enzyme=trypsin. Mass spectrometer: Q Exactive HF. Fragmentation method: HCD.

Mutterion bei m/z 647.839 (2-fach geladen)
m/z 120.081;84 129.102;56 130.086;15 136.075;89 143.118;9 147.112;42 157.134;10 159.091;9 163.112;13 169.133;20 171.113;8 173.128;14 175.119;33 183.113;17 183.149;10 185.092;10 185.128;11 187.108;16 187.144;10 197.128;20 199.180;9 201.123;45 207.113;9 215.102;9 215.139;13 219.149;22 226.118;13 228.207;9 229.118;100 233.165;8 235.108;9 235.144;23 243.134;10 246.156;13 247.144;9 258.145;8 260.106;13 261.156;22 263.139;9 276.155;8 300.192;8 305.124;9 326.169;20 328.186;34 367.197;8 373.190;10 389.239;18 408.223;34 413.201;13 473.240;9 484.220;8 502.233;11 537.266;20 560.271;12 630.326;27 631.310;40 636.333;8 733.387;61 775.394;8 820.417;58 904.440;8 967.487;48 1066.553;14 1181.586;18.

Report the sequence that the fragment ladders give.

The neutral mass is 1293.663 Da for the 2+ precursor at m/z 647.839.

y series read C-terminus first; origin at water plus a proton (19.018):
y1 147.112: +128.094 = K
y2 261.156: +114.044 = N
y3 408.223: +147.067 = F
y4 537.266: +129.043 = E
y5 636.333: +99.067 = V
y6 733.387: +97.054 = P
y7 820.417: +87.030 = S
y8 967.487: +147.070 = F
y9 1066.553: +99.066 = V
y10 1181.586: +115.033 = D
Spacing between the final y ion and MH+: 113.08 = L/I

The b ladder begins at 1.007 (a proton) and is read from the N-terminus:
b2 229.118: +228.111 = a gap that may be D + L/I, or E + V, or M + P (this step gives no order)
b3 328.186: +99.068 = V

Sequence matched: IDVFSPVEFNK (theoretical mass 1293.661 Da). The steps do not tell L from I, so the letters chosen there are not shown by the ladders.

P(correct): 0.99
Matched peaks: Imm-F (120.08) | y1-H2O (129.10) | y1-NH3 (130.09) | y1 (147.11) | PV-CO internal (169.13) | SP internal (185.09) | DV-CO internal (187.11) | PV internal (197.13) | a2 (201.12) | FS-CO internal (207.11) | DV internal (215.10) | VF-CO internal (219.15) | b2 (229.12) | FS internal (235.11) | VF internal (247.14) | y2 (261.16) | a3 (300.19) | PVE internal (326.17) | b3 (328.19) | y6++ (367.20) | y3 (408.22) | SPVE internal (413.20) | PVEF internal (473.24) | y4 (537.27) | y5 (636.33) | y6 (733.39) | y7 (820.42) | y8 (967.49) | y9 (1066.55) | y10 (1181.59)